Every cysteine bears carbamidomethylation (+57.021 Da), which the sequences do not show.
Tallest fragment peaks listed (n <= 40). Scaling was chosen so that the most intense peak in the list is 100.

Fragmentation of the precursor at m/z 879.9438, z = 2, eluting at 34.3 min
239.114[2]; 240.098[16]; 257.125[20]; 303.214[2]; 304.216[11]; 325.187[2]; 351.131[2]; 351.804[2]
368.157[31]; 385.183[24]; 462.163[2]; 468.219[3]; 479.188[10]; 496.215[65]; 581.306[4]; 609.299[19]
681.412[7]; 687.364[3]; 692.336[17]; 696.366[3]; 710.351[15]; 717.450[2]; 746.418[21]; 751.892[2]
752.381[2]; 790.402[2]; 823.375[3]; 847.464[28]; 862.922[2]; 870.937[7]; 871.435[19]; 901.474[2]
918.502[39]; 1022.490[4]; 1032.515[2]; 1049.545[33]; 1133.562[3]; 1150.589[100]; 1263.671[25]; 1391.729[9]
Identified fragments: b_2 = 240.098, internal QQ = 257.125, y_2 = 303.214, b_3-NH3 = 351.131, b_3 = 368.157, internal QQQ = 385.183, a_4 = 468.219, b_4-NH3 = 479.188, b_4 = 496.215, a_5 = 581.306, b_5 = 609.299, y_12-H2O 2+ = 687.364, b_6-H2O = 692.336, y_12 2+ = 696.366, b_6 = 710.351, y_6 = 746.418, y_13-NH3 2+ = 751.892, b_7-H2O = 823.375, y_7 = 847.464, precursor-H2O 2+ = 870.937, precursor-NH3 2+ = 871.435, y_8-NH3 = 901.474, y_8 = 918.502, y_9-NH3 = 1032.515, y_9 = 1049.545, y_10-NH3 = 1133.562, y_10 = 1150.589, y_11 = 1263.671, y_12 = 1391.729
First choice: (-17.03)-QQQQITMATSENLRK
Reliability: 99%
Chemical formula: C72H123N23O26S | Calculated mass: 1757.8730 Da | Mass error: +0.0 ppm | Intensity explained: 93% | Cleavages seen: 9 of 14 | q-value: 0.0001 | From protein: Slr0238 protein (slr0238, P72692) | Protein positions: 69-83 | Stretches of unproven order: Q1-Q2, S10-L13, R14-K15

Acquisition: Sample: Synechocystis sp. PCC 6803 substr. GT-I. Recorded for this sample: strain: PCC 6803 substrain GT-I; material: cells; medium: BG-11; setting: turbidostat photobioreactor, artificial day-night light regime, 7% CO2. Cleaved with trypsin. How were the spectra acquired? On Q Exactive HF, using HCD.